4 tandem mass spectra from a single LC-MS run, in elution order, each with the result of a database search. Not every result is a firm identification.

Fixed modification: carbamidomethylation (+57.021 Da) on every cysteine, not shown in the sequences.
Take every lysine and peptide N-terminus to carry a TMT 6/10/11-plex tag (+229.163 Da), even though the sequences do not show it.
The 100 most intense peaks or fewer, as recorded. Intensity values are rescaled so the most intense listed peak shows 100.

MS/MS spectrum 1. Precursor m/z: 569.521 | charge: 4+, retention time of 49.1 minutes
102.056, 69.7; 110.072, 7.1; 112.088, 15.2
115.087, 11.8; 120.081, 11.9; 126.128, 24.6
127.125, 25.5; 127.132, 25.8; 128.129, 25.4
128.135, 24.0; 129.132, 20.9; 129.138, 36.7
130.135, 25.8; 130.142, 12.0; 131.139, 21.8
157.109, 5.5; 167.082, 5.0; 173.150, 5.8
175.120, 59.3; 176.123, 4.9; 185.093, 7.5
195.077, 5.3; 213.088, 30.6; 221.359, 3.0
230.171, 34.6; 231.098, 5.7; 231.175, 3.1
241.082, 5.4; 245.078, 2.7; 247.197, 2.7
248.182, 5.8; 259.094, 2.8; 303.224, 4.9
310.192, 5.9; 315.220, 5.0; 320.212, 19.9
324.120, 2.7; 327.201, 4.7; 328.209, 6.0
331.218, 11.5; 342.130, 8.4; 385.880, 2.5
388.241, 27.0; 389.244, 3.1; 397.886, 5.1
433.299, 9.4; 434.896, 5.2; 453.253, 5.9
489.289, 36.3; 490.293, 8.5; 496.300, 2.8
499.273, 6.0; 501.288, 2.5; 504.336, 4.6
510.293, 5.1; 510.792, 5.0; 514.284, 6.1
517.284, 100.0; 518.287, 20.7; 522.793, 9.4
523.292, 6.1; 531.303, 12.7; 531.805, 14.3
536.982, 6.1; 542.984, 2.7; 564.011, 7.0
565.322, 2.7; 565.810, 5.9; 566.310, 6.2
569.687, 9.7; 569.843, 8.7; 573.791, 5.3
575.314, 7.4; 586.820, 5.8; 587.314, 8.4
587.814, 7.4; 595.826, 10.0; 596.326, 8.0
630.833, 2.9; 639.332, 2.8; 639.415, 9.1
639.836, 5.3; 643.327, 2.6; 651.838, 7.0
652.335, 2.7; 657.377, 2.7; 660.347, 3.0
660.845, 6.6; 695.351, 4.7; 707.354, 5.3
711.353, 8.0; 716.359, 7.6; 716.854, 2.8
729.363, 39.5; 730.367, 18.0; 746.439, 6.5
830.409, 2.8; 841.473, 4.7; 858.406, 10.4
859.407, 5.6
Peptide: TGEPDEEEGTFRS(+79.97)SIRR (50%) or TGEPDEEEGTFRSS(+79.97)IRR (40%) or TGEPDEEEGT(+79.97)FRSSIRR (10%)
Source protein: Phospholemman (Fxyd1, Q9Z239)
Ion assignments, taking the likeliest candidate:
ion	m/z
immonium E	102.06
immonium R-NH3	112.09
immonium F	120.08
tag reporter	126.13
tag reporter	127.13
tag reporter	127.13
tag reporter	128.13
tag reporter	128.14
tag reporter	129.13
tag reporter	129.14
tag reporter	130.14
tag reporter	130.14
tag reporter	131.14
y(1)-H2O	157.11
y(1)	175.12
y(1)+i	176.12
intact tag	230.17
intact tag+i	231.18
a(1)	303.22
internal EPD-H2O	324.12
b(1)	331.22
internal EPD	342.13
b(2)	388.24
b(2)+i	389.24
a(3)	489.29
a(3)+i	490.29
b(3)-H2O	499.27
b(3)	517.28
b(3)+i	518.29
y(9)-H3PO4^2	531.30
y(9)-H3PO4^2+i	531.81
y(10)-H3PO4^2	595.83
y(10)-H3PO4^2+i	596.33
y(11)-H3PO4^2	660.35
b(5)-H2O	711.35
b(5)	729.36
b(5)+i	730.37
a(6)	830.41
b(6)	858.41
b(6)+i	859.41

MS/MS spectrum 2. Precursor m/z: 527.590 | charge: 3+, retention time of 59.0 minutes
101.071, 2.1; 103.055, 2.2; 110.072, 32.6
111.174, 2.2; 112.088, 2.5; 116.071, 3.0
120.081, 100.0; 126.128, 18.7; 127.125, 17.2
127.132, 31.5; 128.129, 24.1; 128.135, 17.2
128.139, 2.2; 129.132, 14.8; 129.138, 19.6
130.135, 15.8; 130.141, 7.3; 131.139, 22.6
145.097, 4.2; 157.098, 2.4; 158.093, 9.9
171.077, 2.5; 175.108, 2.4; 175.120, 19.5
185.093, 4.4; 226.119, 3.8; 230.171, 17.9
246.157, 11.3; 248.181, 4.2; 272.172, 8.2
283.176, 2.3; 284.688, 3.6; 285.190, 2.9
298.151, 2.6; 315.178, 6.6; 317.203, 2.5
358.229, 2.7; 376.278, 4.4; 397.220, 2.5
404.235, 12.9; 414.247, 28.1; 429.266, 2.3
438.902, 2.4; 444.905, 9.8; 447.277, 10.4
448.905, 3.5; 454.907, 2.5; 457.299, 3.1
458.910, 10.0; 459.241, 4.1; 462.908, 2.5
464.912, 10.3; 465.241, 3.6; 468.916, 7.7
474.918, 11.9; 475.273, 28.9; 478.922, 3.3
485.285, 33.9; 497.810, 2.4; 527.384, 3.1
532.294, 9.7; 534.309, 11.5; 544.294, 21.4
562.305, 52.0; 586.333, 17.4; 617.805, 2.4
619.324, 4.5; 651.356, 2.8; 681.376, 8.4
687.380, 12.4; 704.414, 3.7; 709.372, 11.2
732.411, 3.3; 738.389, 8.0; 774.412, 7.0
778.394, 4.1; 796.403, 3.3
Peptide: SSASFSTTAVS(+79.97)AR (99%)
Mods: phosphorylation on S11; Matched intensity: 75%; Cleavages seen: 8 of 12; Source protein: Syntaxin-binding protein 1 (Stxbp1, O08599); Order taken from the database: T7-S11
Ion assignments:
ion	m/z
immonium R-NH3	112.09
immonium F	120.08
tag reporter	126.13
tag reporter	127.13
tag reporter	127.13
tag reporter	128.13
tag reporter	128.14
tag reporter	128.14
tag reporter	129.13
tag reporter	129.14
tag reporter	130.14
tag reporter	130.14
tag reporter	131.14
y(1)-NH3	158.09
y(1)	175.12
intact tag	230.17
y(2)	246.16
y(3)-H3PO4	315.18
b(1)	317.20
b(2)	404.24
y(4)-H3PO4	414.25
a(3)	447.28
b(3)	475.27
y(5)-H3PO4	485.29
a(4)	534.31
b(4)-H2O	544.29
b(4)	562.31
y(6)-H3PO4	586.33
a(5)	681.38
y(7)-H3PO4	687.38
b(5)	709.37
y(8)-H3PO4	774.41
b(6)-H2O	778.39
b(6)	796.40

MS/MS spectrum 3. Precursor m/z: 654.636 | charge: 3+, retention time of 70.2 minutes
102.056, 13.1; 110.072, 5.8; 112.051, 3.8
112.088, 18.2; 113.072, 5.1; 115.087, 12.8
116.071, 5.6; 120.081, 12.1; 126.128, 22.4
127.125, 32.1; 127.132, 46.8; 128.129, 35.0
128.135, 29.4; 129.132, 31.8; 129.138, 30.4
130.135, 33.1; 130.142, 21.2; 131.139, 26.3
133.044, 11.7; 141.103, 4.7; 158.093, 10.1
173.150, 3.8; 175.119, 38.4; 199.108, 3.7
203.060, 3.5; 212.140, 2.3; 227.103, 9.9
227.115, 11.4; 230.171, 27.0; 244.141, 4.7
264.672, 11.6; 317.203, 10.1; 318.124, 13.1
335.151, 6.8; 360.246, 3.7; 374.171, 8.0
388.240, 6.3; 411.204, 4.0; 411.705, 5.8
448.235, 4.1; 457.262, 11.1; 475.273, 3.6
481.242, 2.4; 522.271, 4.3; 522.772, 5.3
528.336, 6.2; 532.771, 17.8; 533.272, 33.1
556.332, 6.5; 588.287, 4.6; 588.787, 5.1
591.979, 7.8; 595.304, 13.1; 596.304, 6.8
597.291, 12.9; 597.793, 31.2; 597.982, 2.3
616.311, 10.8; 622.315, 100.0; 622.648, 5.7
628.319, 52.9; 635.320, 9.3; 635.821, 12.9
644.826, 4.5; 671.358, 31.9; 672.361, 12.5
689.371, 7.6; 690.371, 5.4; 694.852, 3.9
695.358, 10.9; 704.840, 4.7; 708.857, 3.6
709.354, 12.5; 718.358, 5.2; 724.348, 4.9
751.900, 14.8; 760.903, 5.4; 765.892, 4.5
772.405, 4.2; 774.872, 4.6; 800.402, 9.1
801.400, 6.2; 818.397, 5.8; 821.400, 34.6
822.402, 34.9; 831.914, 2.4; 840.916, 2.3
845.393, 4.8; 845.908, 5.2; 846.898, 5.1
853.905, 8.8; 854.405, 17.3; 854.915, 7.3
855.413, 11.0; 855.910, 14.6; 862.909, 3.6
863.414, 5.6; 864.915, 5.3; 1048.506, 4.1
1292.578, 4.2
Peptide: SAS(+79.97)VDESRPEFICR (80%) or SASVDES(+79.97)RPEFICR (15%)
Source protein: Autophagy-related protein 2 homolog B (Atg2b, Q80XK6)
Ion assignments, taking the likeliest candidate:
ion	m/z
immonium E	102.06
immonium R-NH3	112.09
immonium F	120.08
tag reporter	126.13
tag reporter	127.13
tag reporter	127.13
tag reporter	128.13
tag reporter	128.14
tag reporter	129.13
tag reporter	129.14
tag reporter	130.14
tag reporter	130.14
tag reporter	131.14
immonium C(cam)	133.04
y(1)-NH3	158.09
y(1)	175.12
intact tag	230.17
b(1)	317.20
y(2)-NH3	318.12
y(2)	335.15
a(2)	360.25
internal PEF	374.17
b(2)	388.24
y(6)^2	411.20
y(3)	448.24
b(3)-H3PO4	457.26
b(8)-H3PO4^2	522.27
b(8)-H3PO4^2+i	522.77
y(8)^2	532.77
b(4)-H3PO4	556.33
y(9)-H2O^2	588.29
y(9)-H2O^2+i	588.79
y(4)	595.30
y(4)+i	596.30
y(9)^2	597.29
b(10)-H3PO4^2	635.32
b(10)-H3PO4^2+i	635.82
b(5)-H3PO4	671.36
b(5)-H3PO4+i	672.36
b(11)-H3PO4^2	708.86
y(5)	724.35
b(6)-H3PO4	800.40
b(6)-H3PO4+i	801.40
y(6)	821.40
y(6)+i	822.40

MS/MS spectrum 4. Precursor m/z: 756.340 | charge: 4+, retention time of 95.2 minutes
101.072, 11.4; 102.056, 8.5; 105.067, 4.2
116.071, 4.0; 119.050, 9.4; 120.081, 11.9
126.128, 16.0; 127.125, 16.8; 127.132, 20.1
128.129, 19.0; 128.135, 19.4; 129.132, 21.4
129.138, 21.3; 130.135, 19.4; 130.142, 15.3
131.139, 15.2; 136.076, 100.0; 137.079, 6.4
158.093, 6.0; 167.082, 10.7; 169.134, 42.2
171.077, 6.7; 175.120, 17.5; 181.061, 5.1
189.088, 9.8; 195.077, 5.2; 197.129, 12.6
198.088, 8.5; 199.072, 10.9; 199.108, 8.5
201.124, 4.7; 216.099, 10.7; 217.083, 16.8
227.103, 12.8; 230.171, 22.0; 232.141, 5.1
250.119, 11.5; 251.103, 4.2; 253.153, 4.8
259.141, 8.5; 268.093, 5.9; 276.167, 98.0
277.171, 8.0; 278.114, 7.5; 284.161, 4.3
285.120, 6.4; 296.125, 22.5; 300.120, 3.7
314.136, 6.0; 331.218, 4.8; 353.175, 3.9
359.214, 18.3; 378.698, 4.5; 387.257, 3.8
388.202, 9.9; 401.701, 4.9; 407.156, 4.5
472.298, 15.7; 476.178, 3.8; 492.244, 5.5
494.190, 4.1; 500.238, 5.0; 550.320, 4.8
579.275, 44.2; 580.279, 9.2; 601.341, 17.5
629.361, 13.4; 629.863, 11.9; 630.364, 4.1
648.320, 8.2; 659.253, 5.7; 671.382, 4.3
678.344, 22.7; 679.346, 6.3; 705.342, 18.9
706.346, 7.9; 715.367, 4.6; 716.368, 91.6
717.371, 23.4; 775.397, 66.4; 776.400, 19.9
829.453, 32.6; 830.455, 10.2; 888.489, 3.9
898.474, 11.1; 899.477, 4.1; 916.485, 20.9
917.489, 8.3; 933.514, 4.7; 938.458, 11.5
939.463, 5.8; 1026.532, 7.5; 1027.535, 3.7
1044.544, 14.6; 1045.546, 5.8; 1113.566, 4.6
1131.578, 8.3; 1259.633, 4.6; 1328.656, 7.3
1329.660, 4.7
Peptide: EIEDLSQSQS(+79.97)PESETDYPVSTDTR (90%)
Mods: phosphorylation on S10; Matched intensity: 85%; Cleavages seen: 16 of 23; Source protein: Neurobeachin (Nbea, Q9EPN1); Order taken from the database: S10-D16, T21-D22
Ion assignments:
ion	m/z
immonium Q	101.07
immonium E	102.06
tag reporter	126.13
tag reporter	127.13
tag reporter	127.13
tag reporter	128.13
tag reporter	128.14
tag reporter	129.13
tag reporter	129.14
tag reporter	130.14
tag reporter	130.14
tag reporter	131.14
immonium Y	136.08
immonium Y+i	137.08
y(1)-NH3	158.09
internal PV-CO	169.13
internal ST-H2O	171.08
y(1)	175.12
internal ST	189.09
internal PV	197.13
internal SQ-H2O	198.09
internal ES-H2O	199.07
internal PE-CO	199.11
internal LS	201.12
internal SQ	216.10
internal ES	217.08
internal PE	227.10
intact tag	230.17
y(2)-NH3	259.14
y(2)	276.17
y(2)+i	277.17
internal PVS	284.16
internal PES-H2O	296.13
internal PES	314.14
a(1)	331.22
b(1)	359.21
y(7)^2	388.20
b(2)	472.30
y(4)	492.24
internal PVSTD	500.24
y(5)	579.28
y(5)+i	580.28
b(3)	601.34
internal PESETD	659.25
y(6)	678.34
y(6)+i	679.35
b(4)	716.37
b(4)+i	717.37
y(7)	775.40
y(7)+i	776.40
b(5)	829.45
b(5)+i	830.46
a(6)	888.49
b(6)-H2O	898.47
b(6)-H2O+i	899.48
b(6)	916.49
b(6)+i	917.49
y(8)	938.46
y(8)+i	939.46
b(7)-H2O	1026.53
b(7)-H2O+i	1027.54
b(7)	1044.54
b(7)+i	1045.55
b(8)-H2O	1113.57
b(8)	1131.58
b(9)	1259.63
b(10)-H3PO4	1328.66
b(10)-H3PO4+i	1329.66

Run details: Species sampled: Mus musculus. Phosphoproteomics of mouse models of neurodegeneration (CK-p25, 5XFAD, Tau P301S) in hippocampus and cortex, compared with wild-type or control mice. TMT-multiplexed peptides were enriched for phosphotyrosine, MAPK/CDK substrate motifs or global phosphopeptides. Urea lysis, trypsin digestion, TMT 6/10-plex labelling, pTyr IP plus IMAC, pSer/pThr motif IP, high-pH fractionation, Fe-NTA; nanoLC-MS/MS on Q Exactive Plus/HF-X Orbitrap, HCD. Sample details: method: TMT labelled, phosphopeptide enrichment, LC-MS/MS. Enzyme used for proteolysis: trypsin. Dissociation method: HCD.